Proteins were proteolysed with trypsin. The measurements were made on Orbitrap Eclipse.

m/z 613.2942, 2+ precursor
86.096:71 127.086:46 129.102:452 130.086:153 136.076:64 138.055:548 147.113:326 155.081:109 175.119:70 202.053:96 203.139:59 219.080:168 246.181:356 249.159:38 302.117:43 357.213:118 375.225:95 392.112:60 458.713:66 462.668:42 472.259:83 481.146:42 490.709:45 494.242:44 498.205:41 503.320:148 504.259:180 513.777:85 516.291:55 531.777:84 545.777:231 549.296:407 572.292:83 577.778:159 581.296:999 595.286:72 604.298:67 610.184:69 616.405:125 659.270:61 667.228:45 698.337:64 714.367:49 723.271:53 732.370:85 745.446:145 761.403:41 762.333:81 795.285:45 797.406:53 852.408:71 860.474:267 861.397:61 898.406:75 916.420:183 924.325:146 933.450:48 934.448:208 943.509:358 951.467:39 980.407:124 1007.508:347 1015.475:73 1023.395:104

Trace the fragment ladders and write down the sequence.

With a charge of 2+, the precursor at m/z 613.2942 amounts to 1224.574 Da as a neutral molecule.

y series, read from the C-terminus, beginning at water plus a proton (19.018):
y1 147.113: +128.095 = K
y2 246.181: +99.068 = V
y3 375.225: +129.044 = E
y4 503.320: +128.095 = K
y5 616.405: +113.085 = L/I
y6 745.446: +129.041 = E
y7 860.474: +115.028 = D
y8 1007.508: +147.034 = M(+15.99)
From the last y ion up to MH+: 218.07 = a mass that would fit A + M(+15.99), or M + S

b series, read from the N-terminus, beginning at a proton (1.007):
b2 219.080: +218.073 = a mass that would fit A + M(+15.99), or M + S
b4 481.146: +262.066 = a mass that would fit D + M(+15.99), or M + M
b5 610.184: +129.038 = E
b6 723.271: +113.087 = L/I
b8 980.407: +257.136 = a mass that would fit A + W, or E + K, or R + T
Spacing between the final b ion and MH+ minus water: 227.16 = a mass that would fit K + V

Sequence with mass gaps: [218.073 Da]M(+15.99)DELKEVK. Any L could be I.

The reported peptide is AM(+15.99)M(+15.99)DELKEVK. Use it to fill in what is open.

AM(+15.99) weighs 218.073, for the gap of 218.073.
The whole peptide comes to 1224.573 Da, against 1224.574 measured.

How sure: firm
Peak annotations: 86.096 = imm. L/I; 129.102 = y1-18; 130.086 = y1-17; 147.113 = y1; 155.081 = b2-64; 219.080 = b2; 246.181 = y2; 302.117 = b3-64; 357.213 = y3-18; 375.225 = y3; 392.112 = internal-M(+15.99)DE; 472.259 = y8-64^2; 481.146 = b4; 490.709 = b8^2; 503.320 = y4; 504.259 = y8^2; 545.777 = y9-64^2; 577.778 = y9^2; 581.296 = prec-64^2; 610.184 = b5; 616.405 = y5; 659.270 = b6-64; 723.271 = b6; 745.446 = y6; 860.474 = y7; 943.509 = y8-64; 980.407 = b8; 1007.508 = y8; 1015.475 = b9-64